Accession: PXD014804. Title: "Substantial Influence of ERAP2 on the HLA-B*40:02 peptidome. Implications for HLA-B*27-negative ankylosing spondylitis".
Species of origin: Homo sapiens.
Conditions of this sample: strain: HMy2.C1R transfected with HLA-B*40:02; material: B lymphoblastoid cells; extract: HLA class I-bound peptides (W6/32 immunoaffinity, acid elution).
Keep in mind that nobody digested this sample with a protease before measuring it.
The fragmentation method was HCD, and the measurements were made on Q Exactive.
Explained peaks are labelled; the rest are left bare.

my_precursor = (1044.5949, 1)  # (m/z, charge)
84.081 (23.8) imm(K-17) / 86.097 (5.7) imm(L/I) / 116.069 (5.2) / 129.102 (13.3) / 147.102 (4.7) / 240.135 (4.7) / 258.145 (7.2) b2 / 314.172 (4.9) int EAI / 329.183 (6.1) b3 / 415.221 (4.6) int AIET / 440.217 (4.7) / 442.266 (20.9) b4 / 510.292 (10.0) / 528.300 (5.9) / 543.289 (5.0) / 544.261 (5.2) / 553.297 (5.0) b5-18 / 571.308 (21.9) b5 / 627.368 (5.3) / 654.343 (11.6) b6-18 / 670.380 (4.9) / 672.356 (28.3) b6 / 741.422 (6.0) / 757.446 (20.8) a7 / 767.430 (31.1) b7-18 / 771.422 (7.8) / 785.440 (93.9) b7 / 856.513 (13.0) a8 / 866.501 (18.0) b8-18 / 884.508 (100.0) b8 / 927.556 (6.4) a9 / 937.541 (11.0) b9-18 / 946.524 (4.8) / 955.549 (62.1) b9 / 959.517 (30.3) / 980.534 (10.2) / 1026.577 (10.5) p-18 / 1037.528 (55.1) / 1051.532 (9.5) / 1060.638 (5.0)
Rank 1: KEAIETIVAA
Match probability: 99%
Chemical formula: C46H81N11O16
Error: +1.3 ppm
Bond coverage: 8 of 9
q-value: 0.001
Protein match: Guanine nucleotide-binding protein G(s) subunit alpha isoforms short (GNAS, P63092)
Residues: 100-109
Species: Homo sapiens
Residues whose order the peaks leave open: K1-E2